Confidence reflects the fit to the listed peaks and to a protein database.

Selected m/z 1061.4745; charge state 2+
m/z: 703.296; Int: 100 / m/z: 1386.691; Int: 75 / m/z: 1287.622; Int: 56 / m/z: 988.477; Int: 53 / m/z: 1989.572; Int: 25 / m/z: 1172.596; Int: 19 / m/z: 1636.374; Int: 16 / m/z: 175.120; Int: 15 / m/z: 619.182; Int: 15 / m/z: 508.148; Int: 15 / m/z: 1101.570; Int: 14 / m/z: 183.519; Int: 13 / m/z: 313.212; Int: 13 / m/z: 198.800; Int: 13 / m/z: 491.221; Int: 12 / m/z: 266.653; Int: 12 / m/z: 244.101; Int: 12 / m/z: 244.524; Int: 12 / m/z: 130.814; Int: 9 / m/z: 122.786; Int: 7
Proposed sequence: EAC[Carbamidomethyl]M[Oxidation]EVVDAITALPDSNDR
Certainty: firm
Competing matches: none close
PTMs: carbamidomethylation on C3 and oxidation on M4 | Elemental formula: C85H140N24O35S2 | Monoisotopic mass: 2120.9354 Da | Error: -0.5 ppm | Matched intensity: 74% | Bond coverage: 9 of 18 | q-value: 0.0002 | Neutral mass: 2120.934 Da | Order not shown by the fragments: E1-M4, E5-V6, T11-L13, P14-D15, S16-D18
Interpreted peaks:
175.120	y1+
491.221	y4+
703.296	y6+
988.477	y9+
1101.570	y10+
1172.596	y11+
1287.622	y12+
1386.691	y13+
508.148	b4+
619.182	b5-H2O+

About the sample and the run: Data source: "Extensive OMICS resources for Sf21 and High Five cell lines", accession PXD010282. Organisms in this study: Spodoptera frugiperda and Trichoplusia ni. Recorded for this sample: strain: High Five; material: cells; extract: tryptic peptides, high pH reversed-phase prefractionated; method: MaxQuant Andromeda peak list, HCD FTMS. Digestion enzyme: trypsin. Note that fragments of known charge are reported as if singly charged.